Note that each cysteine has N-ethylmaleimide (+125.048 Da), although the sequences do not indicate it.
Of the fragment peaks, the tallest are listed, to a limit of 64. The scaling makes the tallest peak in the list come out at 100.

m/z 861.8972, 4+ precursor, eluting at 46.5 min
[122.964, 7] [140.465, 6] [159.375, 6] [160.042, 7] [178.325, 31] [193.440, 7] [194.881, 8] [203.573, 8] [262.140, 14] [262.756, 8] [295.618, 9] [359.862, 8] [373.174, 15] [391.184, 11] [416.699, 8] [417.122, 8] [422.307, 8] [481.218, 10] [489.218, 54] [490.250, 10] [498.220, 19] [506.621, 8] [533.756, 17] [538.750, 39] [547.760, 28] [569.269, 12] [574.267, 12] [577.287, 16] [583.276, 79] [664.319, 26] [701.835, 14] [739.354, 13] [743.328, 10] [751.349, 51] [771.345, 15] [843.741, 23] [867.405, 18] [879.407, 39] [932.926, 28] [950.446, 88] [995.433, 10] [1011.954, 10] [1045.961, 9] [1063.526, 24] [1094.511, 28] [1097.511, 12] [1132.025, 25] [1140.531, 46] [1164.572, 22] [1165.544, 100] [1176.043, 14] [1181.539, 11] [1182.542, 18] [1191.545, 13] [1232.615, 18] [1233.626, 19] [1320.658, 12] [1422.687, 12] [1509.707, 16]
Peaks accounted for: y2 +DK = 262.140 | y3 +E = 391.184 | y4 +V = 490.250 | y5 +S = 577.287 | y6 +S = 664.319 | y7 +S = 751.349 | y8 +Q = 879.407 | y9 +A = 950.446 | y10 +L = 1063.526 | y11 +T = 1164.572 | y14 +GNS = 1422.687 | y15 +S = 1509.707 | y24^2+ = 1140.531 | y25^2+ +A = 1176.043 | b10 = 995.433 | b10^2+ = 498.220 | b11 +V = 1094.511 | b11^2+ = 547.760 | b12 +A = 1165.544 | b12^2+ = 583.276 | b16^2+ = 739.354 | b19^2+ +AGQ = 867.405 | b20^2+ +M = 932.926 | b22^2+ +AS = 1011.954 | b24^2+ +GN = 1097.511 | b26^2+ +ST = 1191.545 | y3-H2O = 373.174 | y24-NH3^2+ = 1132.025 | b8-H2O = 743.328 | b10-H2O^2+ = 489.218 | b11-H2O^2+ = 538.750 | b12-H2O^2+ = 574.267 | b15-H2O^2+ = 701.835 | b26-H2O^2+ = 1182.542
Peptide call: SHHGPSASFSVAPSAGAGQMASGNSTLAQSSSVEDK - confident, 99%
Precursor mass error: -1.5 ppm
Intensity explained: 77%
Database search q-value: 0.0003
Source protein: K Homology domain-containing protein (FGENESH: predicted gene_6.283, A0A0K3CG51)
Taxon: Rhodotorula toruloides
Measured neutral mass: 3443.560 Da
Stretches of unproven order: S1-S10, P13-G16, A17-Q19, G23-N24, D35-K36

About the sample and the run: Organisms in this study: Yarrowia lipolytica and Rhodotorula toruloides. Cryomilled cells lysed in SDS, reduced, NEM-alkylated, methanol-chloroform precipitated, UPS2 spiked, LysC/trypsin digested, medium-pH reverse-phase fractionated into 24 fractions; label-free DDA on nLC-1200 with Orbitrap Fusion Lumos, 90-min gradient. Experimental condition: strain: IFO0880; material: cells; method: label-free data-dependent acquisition, Orbitrap Fusion Lumos. The proteins were cleaved with trypsin. Frag. method: HCD.